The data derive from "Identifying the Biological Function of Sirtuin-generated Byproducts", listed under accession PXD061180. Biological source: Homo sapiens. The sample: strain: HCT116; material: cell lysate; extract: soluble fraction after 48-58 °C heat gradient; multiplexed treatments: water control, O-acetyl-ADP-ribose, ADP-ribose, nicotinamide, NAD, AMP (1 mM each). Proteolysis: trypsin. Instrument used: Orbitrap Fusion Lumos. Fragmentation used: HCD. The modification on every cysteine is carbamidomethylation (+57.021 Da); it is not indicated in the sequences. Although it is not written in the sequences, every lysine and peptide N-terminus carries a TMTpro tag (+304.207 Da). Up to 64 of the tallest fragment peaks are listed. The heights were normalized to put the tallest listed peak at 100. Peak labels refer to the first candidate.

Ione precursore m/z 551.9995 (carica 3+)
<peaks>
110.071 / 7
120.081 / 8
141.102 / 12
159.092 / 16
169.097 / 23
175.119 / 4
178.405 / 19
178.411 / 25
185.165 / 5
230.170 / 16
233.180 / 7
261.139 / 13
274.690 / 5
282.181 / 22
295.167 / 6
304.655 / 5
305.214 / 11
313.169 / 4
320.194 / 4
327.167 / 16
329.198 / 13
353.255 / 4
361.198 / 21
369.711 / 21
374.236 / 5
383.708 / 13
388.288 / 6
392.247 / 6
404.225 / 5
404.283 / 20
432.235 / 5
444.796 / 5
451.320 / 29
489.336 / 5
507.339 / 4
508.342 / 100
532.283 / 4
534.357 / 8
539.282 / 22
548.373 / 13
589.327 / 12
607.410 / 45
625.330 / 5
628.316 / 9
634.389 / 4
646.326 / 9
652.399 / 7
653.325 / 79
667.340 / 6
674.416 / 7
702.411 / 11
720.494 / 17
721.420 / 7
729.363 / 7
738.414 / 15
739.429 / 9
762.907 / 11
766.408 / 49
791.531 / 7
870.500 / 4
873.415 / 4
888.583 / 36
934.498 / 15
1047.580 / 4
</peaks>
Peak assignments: {"y2": 508.342, "b3": 653.325, "b4": 766.408, "y3": 607.410, "y6": 888.583, "y1": 451.320, "int PA": 169.097, "b2": 539.282, "int IPA": 282.181, "y4": 720.494, "a4": 738.414, "b6": 934.498, "b3-CH4SO": 589.327, "int PA-CO": 141.102, "b4-CH4SO": 702.411, "intact tag": 305.214, "y5": 791.531, "b1": 392.247, "a3": 625.330, "y6²⁺": 444.796, "b7": 1047.580, "b6-CH4SO": 870.500}
Call: SM(+15.99)NIPALVGK
Chance of being right: 99%
Not ruled out: none found
Chemical formula: C61[13C]14H130N14[15N]4O20S
Mass error: -0.8 ppm
Matched intensity: 58%
Bonds covered: 9 of 9
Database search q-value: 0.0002
Stretches of unproven order: none